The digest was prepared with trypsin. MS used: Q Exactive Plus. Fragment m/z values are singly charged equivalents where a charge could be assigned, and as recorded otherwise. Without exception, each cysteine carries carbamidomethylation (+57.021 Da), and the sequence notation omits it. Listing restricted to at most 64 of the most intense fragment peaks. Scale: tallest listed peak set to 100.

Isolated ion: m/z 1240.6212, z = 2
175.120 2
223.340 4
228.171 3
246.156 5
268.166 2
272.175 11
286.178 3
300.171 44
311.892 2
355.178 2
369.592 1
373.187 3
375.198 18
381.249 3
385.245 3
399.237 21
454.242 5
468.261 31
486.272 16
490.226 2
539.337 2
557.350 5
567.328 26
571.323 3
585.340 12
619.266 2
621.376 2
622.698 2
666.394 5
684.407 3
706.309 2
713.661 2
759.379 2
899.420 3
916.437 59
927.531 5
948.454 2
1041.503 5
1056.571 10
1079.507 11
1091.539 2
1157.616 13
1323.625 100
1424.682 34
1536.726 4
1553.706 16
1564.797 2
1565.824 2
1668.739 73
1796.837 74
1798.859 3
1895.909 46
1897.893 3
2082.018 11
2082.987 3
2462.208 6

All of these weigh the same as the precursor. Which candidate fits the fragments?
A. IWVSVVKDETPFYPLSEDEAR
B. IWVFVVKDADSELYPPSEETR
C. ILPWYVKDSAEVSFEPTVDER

A: IWVSVVKDETPFYPLSEDEAR.

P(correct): 0.99
Peak labels:
| m/z | ion |
|---|---|
| 175.120 | y1 |
| 228.171 | int VK |
| 246.156 | y2 |
| 268.166 | int VSV-H2O |
| 272.175 | a2 |
| 286.178 | int VSV |
| 300.171 | b2 |
| 355.178 | int WVS-H2O |
| 373.187 | int WVS |
| 375.198 | y3 |
| 385.245 | int VSVV |
| 399.237 | b3 |
| 468.261 | b4-H2O |
| 486.272 | b4 |
| 490.226 | y4 |
| 567.328 | b5-H2O |
| 585.340 | b5 |
| 619.266 | y5 |
| 666.394 | b6-H2O |
| 684.407 | b6 |
| 706.309 | y6 |
| 899.420 | y8-NH3 |
| 916.437 | y8 |
| 927.531 | b8 |
| 948.454 | y16++ |
| 1041.503 | y18++ |
| 1056.571 | b9 |
| 1079.507 | y9 |
| 1157.616 | b10 |
| 1323.625 | y11 |
| 1424.682 | y12 |
| 1553.706 | y13 |
| 1564.797 | b13 |
| 1668.739 | y14 |
| 1796.837 | y15 |
| 1895.909 | y16 |
| 2082.018 | y18 |